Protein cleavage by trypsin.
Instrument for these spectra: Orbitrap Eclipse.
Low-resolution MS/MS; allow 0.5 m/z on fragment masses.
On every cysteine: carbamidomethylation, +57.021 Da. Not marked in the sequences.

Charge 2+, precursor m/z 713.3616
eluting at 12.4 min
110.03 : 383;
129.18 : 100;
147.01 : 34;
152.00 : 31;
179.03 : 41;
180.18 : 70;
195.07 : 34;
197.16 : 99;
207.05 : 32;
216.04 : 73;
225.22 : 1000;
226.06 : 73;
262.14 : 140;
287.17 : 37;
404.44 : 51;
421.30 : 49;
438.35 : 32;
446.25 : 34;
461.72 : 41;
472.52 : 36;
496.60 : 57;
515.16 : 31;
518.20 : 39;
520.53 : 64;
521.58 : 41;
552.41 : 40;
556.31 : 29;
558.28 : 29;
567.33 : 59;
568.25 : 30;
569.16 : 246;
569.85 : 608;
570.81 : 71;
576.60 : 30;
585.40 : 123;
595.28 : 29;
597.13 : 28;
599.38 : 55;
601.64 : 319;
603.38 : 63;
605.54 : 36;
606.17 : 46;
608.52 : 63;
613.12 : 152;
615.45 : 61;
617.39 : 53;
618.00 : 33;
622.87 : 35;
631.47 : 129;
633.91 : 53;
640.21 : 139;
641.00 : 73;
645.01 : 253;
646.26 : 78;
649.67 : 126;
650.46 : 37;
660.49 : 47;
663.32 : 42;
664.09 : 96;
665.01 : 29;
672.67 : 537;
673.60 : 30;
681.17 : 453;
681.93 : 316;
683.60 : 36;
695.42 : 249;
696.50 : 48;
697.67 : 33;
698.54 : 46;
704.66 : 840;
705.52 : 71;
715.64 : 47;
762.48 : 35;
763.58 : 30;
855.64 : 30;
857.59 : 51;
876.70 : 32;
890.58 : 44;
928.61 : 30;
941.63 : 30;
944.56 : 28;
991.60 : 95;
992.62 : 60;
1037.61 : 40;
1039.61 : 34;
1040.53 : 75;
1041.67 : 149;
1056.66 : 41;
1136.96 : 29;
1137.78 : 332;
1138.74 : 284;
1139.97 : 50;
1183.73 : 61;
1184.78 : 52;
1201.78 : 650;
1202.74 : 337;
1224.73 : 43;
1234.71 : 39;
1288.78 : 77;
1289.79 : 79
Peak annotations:
147.01,y1
262.14,y2
558.28,y5
615.45,y6
762.48,y7
890.58,y8
991.60,y9
1201.78,y11
601.64,y11(2+)
1288.78,y12
645.01,y12(2+)
225.22,b2
640.21,b12(2+)
129.18,y1-H2O
1183.73,y11-H2O
207.05,b2-H2O
631.47,b12-H2O(2+)
197.16,a2
704.66,prec-H2O(2+)
992.62,y9 isotope
1202.74,y11 isotope
Peptide: HSPLTQM[Oxidation]GPAKDK
Est. probability: 99%
Chemical formula: C60H100N18O20S
Calculated monoisotopic mass: 1424.7082 Da
Error: +0.3 ppm
Intensity explained: 39%
Bond coverage: 9 of 12
Measured neutral mass: 1424.709 Da